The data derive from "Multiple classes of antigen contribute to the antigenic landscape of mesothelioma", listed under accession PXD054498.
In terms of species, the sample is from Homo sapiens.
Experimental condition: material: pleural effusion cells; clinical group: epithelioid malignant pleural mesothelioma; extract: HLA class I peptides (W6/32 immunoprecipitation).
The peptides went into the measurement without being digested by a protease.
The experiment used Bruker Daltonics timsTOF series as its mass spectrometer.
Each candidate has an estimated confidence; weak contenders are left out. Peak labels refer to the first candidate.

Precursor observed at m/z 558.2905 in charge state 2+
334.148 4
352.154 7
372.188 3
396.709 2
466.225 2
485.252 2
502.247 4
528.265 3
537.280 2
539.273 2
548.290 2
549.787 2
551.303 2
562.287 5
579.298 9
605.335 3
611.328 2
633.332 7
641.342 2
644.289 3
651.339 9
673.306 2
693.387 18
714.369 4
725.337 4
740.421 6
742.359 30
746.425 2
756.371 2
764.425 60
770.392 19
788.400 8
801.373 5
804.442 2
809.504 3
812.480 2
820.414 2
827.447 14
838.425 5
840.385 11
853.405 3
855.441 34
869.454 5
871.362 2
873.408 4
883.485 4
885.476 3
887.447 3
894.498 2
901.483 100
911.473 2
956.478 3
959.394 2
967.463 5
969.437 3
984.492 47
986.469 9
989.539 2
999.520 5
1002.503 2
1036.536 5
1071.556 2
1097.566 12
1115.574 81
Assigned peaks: y5 = 693.387, y6 +A = 764.425, y7 +H = 901.483, b3 +DVH = 352.154, b5 +AR = 579.298, b6 +Y = 742.359, b7 +I = 855.441, b8 +E = 984.492, b3-H2O = 334.148, b6-NH3 = 725.337, b7-NH3 = 838.425, b8-NH3 = 967.463, a5 = 551.303, a6 = 714.369, a7 = 827.447, a8 = 956.478, p = 1115.574, internal HARY = 528.265, internal RYIE = 562.287
Match: DVHARYIEL 99%
Chemical formula: C50H78N14O15 | Monoisotopic mass: 1114.5771 Da | Precursor error: -9.5 ppm | Protein: Desmoplakin (DSP, P15924) | Measured neutral mass: 1114.566 Da | Stretches of unproven order: D1-V2